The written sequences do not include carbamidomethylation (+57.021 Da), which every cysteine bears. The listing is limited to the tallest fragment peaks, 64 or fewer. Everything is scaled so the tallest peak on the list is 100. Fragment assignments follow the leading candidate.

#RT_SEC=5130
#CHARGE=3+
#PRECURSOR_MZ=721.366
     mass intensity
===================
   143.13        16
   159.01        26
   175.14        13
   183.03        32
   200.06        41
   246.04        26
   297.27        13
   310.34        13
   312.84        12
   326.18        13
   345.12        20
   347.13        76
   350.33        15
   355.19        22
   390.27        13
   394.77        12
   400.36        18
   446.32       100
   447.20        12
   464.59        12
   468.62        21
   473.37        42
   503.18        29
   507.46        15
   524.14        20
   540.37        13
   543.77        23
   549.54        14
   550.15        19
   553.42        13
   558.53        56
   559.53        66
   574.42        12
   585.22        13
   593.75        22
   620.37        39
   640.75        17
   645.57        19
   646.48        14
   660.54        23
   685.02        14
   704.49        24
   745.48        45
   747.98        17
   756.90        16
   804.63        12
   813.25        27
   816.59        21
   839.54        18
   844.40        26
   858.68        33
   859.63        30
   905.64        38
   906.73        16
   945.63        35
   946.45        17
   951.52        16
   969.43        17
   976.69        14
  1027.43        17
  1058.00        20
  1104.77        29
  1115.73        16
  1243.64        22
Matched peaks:
175.14 y1 +R
246.04 y2 +A
347.13 y3 +T
446.32 y4 +V
559.53 y5 +L
745.48 y6 +W
905.64 y7 +C
976.69 y8 +A
1104.77 y10 +GA
844.40 y16(2+)
620.37 b6
816.59 b8 +PV
945.63 b9 +E
473.37 b9(2+)
1115.73 b11 +LG
558.53 b11(2+)
593.75 b12(2+) +A
858.68 b16(2+)
549.54 b11-H2O(2+)
159.01 Imm-W
447.20 y4+i
906.73 y7+i
946.45 b9+i
Candidates: {"DRFGSGPVELGAACWLVTAR": "confident, 99%"}
Elemental formula: C95H148N28O28S; Explained intensity: 51%; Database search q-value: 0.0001; Precursor neutral mass: 2161.076 Da

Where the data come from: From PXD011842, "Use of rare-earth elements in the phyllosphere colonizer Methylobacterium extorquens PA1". Species sampled: Methylorubrum extorquens PA1. The sample: strain: PA1; material: bacterial cells. Protease used: trypsin. Fragmentation was carried out by HCD, with Orbitrap Fusion as the instrument. Fragment masses are of low resolution, good to about 0.5 m/z.